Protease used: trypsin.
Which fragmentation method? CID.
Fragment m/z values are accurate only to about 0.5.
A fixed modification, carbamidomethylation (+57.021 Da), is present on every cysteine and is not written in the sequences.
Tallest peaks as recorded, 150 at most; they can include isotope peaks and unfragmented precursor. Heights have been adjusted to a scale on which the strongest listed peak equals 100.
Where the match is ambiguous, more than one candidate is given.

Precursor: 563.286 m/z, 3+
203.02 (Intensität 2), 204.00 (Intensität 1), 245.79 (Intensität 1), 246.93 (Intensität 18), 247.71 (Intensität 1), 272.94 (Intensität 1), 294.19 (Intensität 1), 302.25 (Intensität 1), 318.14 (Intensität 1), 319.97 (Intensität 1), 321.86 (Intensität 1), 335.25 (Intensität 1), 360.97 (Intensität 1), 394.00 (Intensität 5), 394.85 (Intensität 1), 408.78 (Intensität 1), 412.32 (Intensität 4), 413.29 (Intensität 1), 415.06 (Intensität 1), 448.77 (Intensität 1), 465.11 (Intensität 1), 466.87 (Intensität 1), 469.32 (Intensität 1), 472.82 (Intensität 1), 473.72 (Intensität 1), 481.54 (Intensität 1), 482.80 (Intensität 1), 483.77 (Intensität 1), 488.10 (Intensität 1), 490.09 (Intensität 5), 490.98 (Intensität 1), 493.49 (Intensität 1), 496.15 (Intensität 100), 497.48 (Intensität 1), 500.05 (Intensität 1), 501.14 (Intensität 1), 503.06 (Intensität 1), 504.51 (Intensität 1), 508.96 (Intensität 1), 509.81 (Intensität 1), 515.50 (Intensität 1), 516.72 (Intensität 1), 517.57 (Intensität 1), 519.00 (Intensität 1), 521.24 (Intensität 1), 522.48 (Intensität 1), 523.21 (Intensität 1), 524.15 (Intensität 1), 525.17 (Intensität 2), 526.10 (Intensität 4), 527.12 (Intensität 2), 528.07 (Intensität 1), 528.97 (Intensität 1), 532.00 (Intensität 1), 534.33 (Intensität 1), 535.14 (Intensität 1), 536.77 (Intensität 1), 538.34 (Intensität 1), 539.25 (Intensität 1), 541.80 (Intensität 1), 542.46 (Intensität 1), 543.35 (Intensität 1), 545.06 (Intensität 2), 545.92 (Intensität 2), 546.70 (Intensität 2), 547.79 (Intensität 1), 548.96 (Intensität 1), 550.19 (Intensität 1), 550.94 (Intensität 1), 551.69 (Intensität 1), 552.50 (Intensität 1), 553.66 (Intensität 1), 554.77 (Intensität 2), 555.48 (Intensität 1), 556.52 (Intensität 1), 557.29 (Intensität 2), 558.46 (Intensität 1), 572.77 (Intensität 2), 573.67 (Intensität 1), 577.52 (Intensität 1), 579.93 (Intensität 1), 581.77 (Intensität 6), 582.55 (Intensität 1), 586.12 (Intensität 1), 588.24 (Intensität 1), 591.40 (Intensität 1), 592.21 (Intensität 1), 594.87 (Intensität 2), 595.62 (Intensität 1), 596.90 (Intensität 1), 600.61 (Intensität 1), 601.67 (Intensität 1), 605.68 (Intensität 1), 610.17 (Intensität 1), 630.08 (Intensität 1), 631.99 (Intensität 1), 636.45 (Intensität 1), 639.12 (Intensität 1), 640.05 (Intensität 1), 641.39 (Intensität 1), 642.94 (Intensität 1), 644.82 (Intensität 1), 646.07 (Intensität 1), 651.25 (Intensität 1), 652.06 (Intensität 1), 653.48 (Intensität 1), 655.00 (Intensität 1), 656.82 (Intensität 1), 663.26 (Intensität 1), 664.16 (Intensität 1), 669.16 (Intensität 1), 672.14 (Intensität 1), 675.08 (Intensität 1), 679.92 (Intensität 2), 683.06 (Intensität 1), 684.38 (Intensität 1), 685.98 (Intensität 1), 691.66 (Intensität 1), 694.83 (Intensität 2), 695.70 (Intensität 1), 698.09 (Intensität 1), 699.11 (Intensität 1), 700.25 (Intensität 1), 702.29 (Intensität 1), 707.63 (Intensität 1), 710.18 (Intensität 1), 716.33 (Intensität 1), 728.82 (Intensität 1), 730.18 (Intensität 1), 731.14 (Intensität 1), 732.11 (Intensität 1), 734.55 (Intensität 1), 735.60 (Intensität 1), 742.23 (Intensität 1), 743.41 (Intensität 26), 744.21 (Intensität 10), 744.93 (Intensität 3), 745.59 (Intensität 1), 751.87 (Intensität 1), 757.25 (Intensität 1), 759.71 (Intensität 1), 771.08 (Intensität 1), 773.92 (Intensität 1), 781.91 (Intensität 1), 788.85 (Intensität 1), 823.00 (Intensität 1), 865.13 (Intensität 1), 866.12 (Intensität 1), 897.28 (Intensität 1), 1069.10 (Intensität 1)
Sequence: SDPSILHDPSLGFFR (99%)
Chemical formula: C77H114N20O23; Monoisotopic mass: 1686.8366 Da; Intensity explained: 53%; Backbone bonds with an ion: 3 of 14; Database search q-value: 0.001; Measured neutral mass: 1686.836 Da; Residues whose order the peaks leave open: S1-D2, P3-D8, P9-L11, G12-R15
Peak assignments: b2 (203.02), y7(2+) (412.32), y13-18(3+) (490.09), y13(3+) (496.15), y4 (526.10), b11-18(2+) (572.77), b11(2+) (581.77), y13(2+) (743.41)